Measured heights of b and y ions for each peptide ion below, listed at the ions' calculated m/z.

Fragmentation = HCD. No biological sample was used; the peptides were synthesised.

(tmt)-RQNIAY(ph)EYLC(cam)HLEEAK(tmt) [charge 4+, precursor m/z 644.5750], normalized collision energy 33
314.690 : 8% b3^2+; 371.232 : 10% b4^2+; 376.276 : 43% y1; 406.751 : 8% b5^2+; 447.313 : 29% y2
478.274 : 19% y6^2+; 528.265 : 7% b6^2+; 576.355 : 54% y3; 586.606 : 50% b11^3+; 592.787 : 21% b7^2+
624.301 : 31% b12^3+; 667.315 : 50% b13^3+; 674.318 : 43% b8^2+; 696.363 : 5% y9^2+; 705.398 : 100% y4
710.329 : 14% b14^3+; 730.860 : 35% b9^2+; 734.008 : 5% b15^3+; 760.884 : 6% y10^2+; 810.876 : 50% b10^2+
818.482 : 36% y5; 879.405 : 12% b11^2+; 882.399 : 6% y11^2+; 917.918 : 10% y12^2+

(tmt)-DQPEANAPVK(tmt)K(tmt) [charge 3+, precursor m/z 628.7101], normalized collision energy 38
345.197 : 68% b1; 367.270 : 14% y2^2+; 376.276 : 43% y1; 465.331 : 100% y4^2+; 473.256 : 76% b2
500.850 : 27% y5^2+; 557.871 : 19% y6^2+; 593.390 : 27% y7^2+; 657.911 : 11% y8^2+; 699.351 : 24% b4
706.437 : 100% y9^2+; 733.534 : 19% y2; 754.927 : 27% b10^2+; 770.388 : 14% b5; 884.431 : 38% b6
929.655 : 41% y4; 955.468 : 19% b7; 1000.692 : 11% y5

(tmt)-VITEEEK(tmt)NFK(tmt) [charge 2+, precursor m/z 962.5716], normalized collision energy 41
329.239 : 100% b1; 376.276 : 46% y1; 442.323 : 38% b2; 523.344 : 26% y2; 543.370 : 18% b3
562.347 : 2% y5^2+; 626.869 : 3% y6^2+; 637.387 : 22% y3; 672.413 : 18% b4; 691.390 : 4% y7^2+
701.403 : 5% b8^2+; 741.914 : 3% y8^2+; 798.456 : 4% y9^2+; 801.456 : 15% b5; 930.498 : 13% b6
994.645 : 13% y4; 1123.688 : 7% y5; 1252.730 : 6% y6; 1287.756 : 3% b7; 1381.773 : 4% y7
1401.799 : 4% b8; 1482.820 : 5% y8

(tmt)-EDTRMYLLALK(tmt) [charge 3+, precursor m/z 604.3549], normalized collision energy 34
359.213 : 3% b1; 366.198 : 10% b4^2+; 376.276 : 15% y1; 431.718 : 2% b5^2+; 474.240 : 71% b2
489.360 : 13% y2; 513.250 : 4% b6^2+; 560.397 : 19% y3; 569.792 : 7% b7^2+; 575.287 : 1% b3
618.889 : 1% y8^2+; 626.334 : 9% b8^2+; 661.852 : 7% b9^2+; 669.412 : 100% y9^2+; 673.481 : 10% y4
718.394 : 4% b10^2+; 726.926 : 2% y10^2+; 786.565 : 3% y5; 949.628 : 1% y6; 1080.669 : 1% y7